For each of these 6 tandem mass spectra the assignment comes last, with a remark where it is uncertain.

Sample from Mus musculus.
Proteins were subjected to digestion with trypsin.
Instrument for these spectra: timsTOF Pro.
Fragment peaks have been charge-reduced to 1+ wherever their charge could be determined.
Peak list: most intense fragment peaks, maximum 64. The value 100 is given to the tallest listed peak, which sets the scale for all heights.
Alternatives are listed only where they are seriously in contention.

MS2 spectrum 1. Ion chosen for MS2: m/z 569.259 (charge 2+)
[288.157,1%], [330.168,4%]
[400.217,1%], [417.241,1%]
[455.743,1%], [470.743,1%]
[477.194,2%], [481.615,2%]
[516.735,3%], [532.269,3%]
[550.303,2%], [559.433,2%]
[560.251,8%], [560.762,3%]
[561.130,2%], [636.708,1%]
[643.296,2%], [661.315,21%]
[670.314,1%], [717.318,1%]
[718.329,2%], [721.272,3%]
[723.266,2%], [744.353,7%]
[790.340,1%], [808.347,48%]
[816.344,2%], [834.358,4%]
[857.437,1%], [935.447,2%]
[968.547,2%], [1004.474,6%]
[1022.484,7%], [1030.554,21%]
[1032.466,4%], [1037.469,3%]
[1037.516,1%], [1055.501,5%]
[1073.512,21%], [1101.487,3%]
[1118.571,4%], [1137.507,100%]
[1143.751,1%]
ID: DK[hydroxyisobutyryl]M[Oxidation]EDIER
Chance of being right: 0.90
Next best: n/a
Calculated mass: 1136.5020 Da
Precursor neutral mass: 1136.503 Da
Order not fixed by the main ion series: E7-R8
Ions assigned: 330.168 b(2)+, 400.217 y(3)-NH3+, 417.241 y(3)+, 477.194 b(3)+, 532.269 y(4)+, 560.251 p-H2O++, 643.296 y(5)-H2O+, 661.315 y(5)+, 721.272 b(5)+, 744.353 y(6)-CH4SO+, 790.340 y(6)-H2O+, 808.347 y(6)+, 816.344 b(6)-H2O+, 834.358 b(6)+, 1004.474 y(7)-H2O+, 1022.484 y(7)+, 1137.507 p+

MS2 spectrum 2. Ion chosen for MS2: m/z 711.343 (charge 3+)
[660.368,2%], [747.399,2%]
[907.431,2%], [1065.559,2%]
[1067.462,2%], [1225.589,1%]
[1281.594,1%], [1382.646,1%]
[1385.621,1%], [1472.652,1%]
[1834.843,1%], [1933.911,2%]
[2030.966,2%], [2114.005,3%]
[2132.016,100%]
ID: TPVSEHVTK[hydroxyisobutyryl]C[Carbamidomethyl]C[Carbamidomethyl]SGSLVER
Chance of being right: 0.90
Next best: n/a
Calculated mass: 2131.0038 Da
Precursor neutral mass: 2131.007 Da
Order not fixed by the main ion series: S4-V7, G13-R18
Ions assigned: 660.368 y(6)+, 747.399 y(7)+, 907.431 y(8)+, 1065.559 b(9)+, 1067.462 y(9)+, 1225.589 b(10)+, 1281.594 y(10)+, 1382.646 y(11)+, 1385.621 b(11)+, 1472.652 b(12)+, 1834.843 y(15)+, 1933.911 y(16)+, 2030.966 y(17)+, 2132.016 p+

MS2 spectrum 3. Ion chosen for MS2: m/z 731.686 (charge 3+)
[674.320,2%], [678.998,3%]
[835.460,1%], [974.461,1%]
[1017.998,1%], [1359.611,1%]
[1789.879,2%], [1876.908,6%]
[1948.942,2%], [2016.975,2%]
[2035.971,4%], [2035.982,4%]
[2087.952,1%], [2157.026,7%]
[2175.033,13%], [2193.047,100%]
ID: GTSASEK[hydroxyisobutyryl]VC[Carbamidomethyl]EWKEPEELK
Chance of being right: 0.35
Next best: n/a
Precursor neutral mass: 2192.036 Da
Ions assigned: 674.320 y(10)++, 678.998 y(16)+++, 1017.998 y(16)++, 1789.879 y(13)+, 1876.908 y(14)+, 2016.975 y(16)-H2O+, 2193.047 p+

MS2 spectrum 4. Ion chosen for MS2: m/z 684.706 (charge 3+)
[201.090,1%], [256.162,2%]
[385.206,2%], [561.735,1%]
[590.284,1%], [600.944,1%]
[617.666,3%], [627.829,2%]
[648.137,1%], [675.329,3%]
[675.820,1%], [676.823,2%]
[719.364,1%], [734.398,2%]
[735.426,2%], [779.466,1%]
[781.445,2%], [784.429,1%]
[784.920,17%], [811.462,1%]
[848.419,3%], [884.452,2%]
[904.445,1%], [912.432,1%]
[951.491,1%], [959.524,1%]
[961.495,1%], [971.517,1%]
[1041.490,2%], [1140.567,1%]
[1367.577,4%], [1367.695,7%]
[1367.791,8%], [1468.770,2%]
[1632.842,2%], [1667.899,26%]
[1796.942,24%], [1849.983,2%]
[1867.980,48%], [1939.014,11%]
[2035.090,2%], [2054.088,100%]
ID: LAAEVTK[hydroxyisobutyryl]LVHGQEGLDSAK
Chance of being right: 0.90
Next best: n/a
Calculated mass: 2051.0899 Da
Precursor neutral mass: 2051.096 Da
Order not fixed by the main ion series: K7-L8, G11-Q12, E13-K19
Ions assigned: 256.162 b(3)+, 385.206 b(4)+, 719.364 y(7)+, 734.398 y(13)++, 781.445 b(7)-H2O+, 784.920 y(14)++, 904.445 y(9)+, 961.495 y(18)-NH3++, 1041.490 y(10)+, 1140.567 y(11)+, 1667.899 y(15)+, 1796.942 y(16)+, 1849.983 y(17)-H2O+, 1867.980 y(17)+, 1939.014 y(18)+

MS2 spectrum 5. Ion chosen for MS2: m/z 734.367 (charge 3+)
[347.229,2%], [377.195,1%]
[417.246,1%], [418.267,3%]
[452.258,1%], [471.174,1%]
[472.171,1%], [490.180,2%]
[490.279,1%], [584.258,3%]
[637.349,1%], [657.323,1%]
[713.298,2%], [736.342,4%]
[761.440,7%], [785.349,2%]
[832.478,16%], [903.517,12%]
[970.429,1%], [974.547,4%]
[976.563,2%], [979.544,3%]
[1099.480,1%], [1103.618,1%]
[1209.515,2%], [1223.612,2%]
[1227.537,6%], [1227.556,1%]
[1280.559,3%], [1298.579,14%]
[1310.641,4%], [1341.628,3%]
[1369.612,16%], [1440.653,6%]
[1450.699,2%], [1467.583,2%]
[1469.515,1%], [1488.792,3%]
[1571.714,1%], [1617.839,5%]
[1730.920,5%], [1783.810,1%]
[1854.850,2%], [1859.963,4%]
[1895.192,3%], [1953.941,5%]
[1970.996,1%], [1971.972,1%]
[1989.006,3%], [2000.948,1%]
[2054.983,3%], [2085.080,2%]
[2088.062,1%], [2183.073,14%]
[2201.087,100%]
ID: DPEEIEKEEQAAAEK[hydroxyisobutyryl]AVTK
Chance of being right: 0.90
Next best: n/a
Calculated mass: 2200.0747 Da
Precursor neutral mass: 2200.079 Da
Order not fixed by the main ion series: D1-P2, K7-E8
Ions assigned: 347.229 y(3)+, 418.267 y(4)+, 452.258 y(8)++, 471.174 b(4)+, 584.258 b(5)+, 713.298 b(6)+, 761.440 y(6)+, 785.349 b(14)++, 832.478 y(7)+, 903.517 y(8)+, 970.429 b(8)+, 974.547 y(9)+, 1099.480 b(9)+, 1227.537 b(10)+, 1280.559 b(11)-H2O+, 1298.579 b(11)+, 1369.612 b(12)+, 1440.653 b(13)+, 1488.792 y(13)+, 1617.839 y(14)+, 1730.920 y(15)+, 1783.810 b(15)+, 1854.850 b(16)+, 1859.963 y(16)+, 1953.941 b(17)+, 1970.996 y(17)-H2O+, 1971.972 y(17)-NH3+, 1989.006 y(17)+, 2054.983 b(18)+, 2201.087 p+

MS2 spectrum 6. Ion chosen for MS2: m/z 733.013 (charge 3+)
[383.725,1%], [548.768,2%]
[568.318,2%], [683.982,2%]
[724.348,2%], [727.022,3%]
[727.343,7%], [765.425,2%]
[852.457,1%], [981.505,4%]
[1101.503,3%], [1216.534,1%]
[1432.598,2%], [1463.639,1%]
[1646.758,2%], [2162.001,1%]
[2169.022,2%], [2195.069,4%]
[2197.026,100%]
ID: WLLLNDPEDTSSGAK[Lactyl]GYMK
Chance of being right: 0.25
Next best: WLLLNDPEDTSSGAKGYMK[Lactyl] (confidence 0.15)
The site of the modification is ambiguous.
Precursor neutral mass: 2196.017 Da
Ions assigned for the leading candidate: 727.022 p-H2O+++, 727.343 p-NH3+++, 852.457 b(7)+, 981.505 b(8)+, 1101.503 y(10)+, 1216.534 y(11)+